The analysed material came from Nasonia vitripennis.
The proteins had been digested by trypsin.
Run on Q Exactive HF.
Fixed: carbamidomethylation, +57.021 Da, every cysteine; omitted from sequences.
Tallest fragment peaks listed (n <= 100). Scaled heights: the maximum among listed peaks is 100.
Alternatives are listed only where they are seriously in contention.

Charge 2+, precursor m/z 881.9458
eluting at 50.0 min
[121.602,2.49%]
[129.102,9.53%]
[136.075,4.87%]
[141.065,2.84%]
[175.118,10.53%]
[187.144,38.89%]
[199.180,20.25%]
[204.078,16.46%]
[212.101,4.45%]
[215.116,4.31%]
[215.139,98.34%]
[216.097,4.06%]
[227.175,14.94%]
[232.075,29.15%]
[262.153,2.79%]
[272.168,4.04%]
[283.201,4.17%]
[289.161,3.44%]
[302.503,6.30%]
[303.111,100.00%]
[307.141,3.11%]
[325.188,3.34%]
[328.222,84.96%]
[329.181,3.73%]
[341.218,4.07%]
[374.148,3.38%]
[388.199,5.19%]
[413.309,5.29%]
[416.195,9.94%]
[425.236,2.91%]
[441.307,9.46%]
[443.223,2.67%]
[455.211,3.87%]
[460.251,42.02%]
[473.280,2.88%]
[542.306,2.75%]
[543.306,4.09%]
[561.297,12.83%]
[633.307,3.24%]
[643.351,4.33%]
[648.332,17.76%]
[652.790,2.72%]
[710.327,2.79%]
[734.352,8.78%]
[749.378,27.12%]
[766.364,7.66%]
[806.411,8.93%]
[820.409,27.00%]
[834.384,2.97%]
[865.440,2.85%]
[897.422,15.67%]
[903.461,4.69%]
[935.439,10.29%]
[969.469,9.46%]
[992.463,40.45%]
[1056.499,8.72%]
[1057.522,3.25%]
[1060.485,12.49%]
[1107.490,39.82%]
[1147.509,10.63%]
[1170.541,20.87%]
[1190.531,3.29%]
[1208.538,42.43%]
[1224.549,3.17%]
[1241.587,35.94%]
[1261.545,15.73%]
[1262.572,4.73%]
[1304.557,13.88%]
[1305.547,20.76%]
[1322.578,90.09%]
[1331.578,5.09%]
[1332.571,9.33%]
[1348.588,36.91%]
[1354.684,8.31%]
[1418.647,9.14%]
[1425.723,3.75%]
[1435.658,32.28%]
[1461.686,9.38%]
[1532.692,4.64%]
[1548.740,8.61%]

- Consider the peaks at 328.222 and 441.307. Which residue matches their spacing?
  gap=113.085; residue=leucine or isoleucine (L/I); residue mass=113.084

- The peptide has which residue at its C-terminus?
  Arginine, R.

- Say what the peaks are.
  175.118 -> y1 +R, 262.153 -> y2 +S, 460.251 -> y4 +PT, 561.297 -> y5 +T, 648.332 -> y6 +S, 749.378 -> y7 +T, 820.409 -> y8 +A, 935.439 -> y9 +D, 992.463 -> y10 +G, 1107.490 -> y11 +D, 1208.538 -> y12 +T, 1322.578 -> y13 +N, 1435.658 -> y14 +I, 1548.740 -> y15 +L, 215.139 -> b2 +TL, 328.222 -> b3 +L, 441.307 -> b4 +I, 443.223 -> y4-NH3, 1190.531 -> y12-H2O, 1305.547 -> y13-NH3, 652.790 -> y13-H2O 2+, 1418.647 -> y14-NH3, 766.364 -> y15-NH3 2+, 187.144 -> a2, 413.309 -> a4, 199.180 -> internal-LL-CO, 216.097 -> internal-NT, 227.175 -> internal-LL, 329.181 -> internal-INT, 341.218 -> internal-LIN

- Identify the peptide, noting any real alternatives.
  TLLINTDGDATSTPTSR - confident
Probable second peptide in the scan: CAAISNSYYTCAINR (2+), giving 232.075 -> b2, 289.161 -> y2, 303.111 -> b3, 416.195 -> b4, 473.280 -> y4, 897.422 -> y7, 1060.485 -> y8, 1348.588 -> y11, 1461.686 -> y12